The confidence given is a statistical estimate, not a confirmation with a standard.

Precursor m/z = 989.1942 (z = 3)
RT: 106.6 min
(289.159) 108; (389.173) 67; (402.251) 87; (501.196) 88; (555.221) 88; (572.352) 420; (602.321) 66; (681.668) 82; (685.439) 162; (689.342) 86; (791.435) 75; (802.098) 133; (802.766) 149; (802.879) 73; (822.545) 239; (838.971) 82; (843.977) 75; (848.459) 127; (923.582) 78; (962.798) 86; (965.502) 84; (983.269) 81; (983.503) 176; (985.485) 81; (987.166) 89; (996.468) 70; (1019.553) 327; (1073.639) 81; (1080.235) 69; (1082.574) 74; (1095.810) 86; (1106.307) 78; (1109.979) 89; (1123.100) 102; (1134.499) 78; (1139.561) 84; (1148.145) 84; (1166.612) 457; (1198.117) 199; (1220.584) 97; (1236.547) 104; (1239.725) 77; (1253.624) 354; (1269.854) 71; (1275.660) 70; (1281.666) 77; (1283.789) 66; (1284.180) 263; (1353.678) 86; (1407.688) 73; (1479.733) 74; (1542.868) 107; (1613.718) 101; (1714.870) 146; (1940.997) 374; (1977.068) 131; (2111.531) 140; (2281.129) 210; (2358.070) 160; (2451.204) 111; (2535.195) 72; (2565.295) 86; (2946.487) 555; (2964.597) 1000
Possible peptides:
* KAVSPLLLTTTNSSEGLSM[Oxidation]GNYIGLINR: highly likely
Modifications: oxidation on M19
Formula: C128H217N35O43S
Mass error: +0.6 ppm
Explained intensity: 35%
Bonds covered: 12 of 27
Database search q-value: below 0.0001
Protein match: Interferon-induced, double-stranded RNA-activated protein kinase (EIF2AK2, P19525)
Species: Homo sapiens
Peak annotations: y2 (289.159), y3 (402.251), y5 (572.352), y6 (685.439), b16-H2O 2+ (791.435), b8 (822.545), b17-NH3 2+ (848.459), b9 (923.582), b19-NH3 2+ (965.502), precursor-NH3 3+ (983.503), y9 (1019.553), y10 (1166.612), b12 (1239.725), y11 (1253.624), y24-H2O 2+ (1281.666), b15 (1542.868), b22 (2281.129), b24 (2451.204)

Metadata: The sample was taken from Homo sapiens. The sample: material: esophageal biopsy. Proteins were subjected to digestion with trypsin. Instrument for these spectra: timsTOF Pro 2.